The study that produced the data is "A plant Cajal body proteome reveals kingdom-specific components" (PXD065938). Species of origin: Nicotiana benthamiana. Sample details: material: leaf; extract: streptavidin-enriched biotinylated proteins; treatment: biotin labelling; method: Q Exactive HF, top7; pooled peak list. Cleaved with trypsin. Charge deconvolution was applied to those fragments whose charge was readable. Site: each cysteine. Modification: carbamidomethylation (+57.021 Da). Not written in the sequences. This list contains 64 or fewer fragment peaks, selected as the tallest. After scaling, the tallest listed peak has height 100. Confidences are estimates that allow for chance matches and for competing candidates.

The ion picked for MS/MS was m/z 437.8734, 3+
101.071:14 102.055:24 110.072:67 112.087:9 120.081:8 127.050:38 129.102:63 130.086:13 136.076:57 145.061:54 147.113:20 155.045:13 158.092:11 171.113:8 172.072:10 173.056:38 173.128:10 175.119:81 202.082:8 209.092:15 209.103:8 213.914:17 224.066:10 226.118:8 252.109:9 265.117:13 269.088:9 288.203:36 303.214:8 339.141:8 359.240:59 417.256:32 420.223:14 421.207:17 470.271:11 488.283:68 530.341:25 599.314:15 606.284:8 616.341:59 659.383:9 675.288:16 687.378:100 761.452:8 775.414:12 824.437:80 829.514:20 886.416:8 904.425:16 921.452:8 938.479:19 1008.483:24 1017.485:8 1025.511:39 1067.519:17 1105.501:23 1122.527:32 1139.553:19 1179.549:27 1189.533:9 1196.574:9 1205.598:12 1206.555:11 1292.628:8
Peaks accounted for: 175.12 (y1+); 288.20 (y2+); 359.24 (y3+); 488.28 (y4+); 616.34 (y5+); 687.38 (y6+); 824.44 (y7+); 938.48 (y8+); 1025.51 (y9+); 1139.55 (y10+); 1196.57 (y11+); 173.06 (b2+); 158.09 (y1-NH3+); 470.27 (y4-H2O+); 599.31 (y5-NH3+); 921.45 (y8-NH3+); 1008.48 (y9-NH3+); 1122.53 (y10-NH3+); 1179.55 (y11-NH3+); 155.05 (b2-H2O+); 269.09 (b3-H2O+); 145.06 (a2+); 172.07 (internal-GN); 202.08 (internal-NS); 209.10 (internal-HA); 252.11 (internal-NH); 339.14 (internal-SNH); 101.07 (imm. Q); 102.06 (imm. E); 110.07 (imm. H); 112.09 (imm. R-NH3)
Candidate: DGNSNHAQEALR (99%)
Modified residues: none
Chemical formula: C51H82N20O21
Monoisotopic mass: 1310.5963 Da
Mass error: +1.5 ppm
Explained intensity: 63%
Cleavages seen: 11 of 11
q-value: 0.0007
Protein match: 60S ribosomal protein L10 (LOC104222835, A0A1U7WCS2)
Precursor neutral mass: 1310.598 Da
Stretches of unproven order: none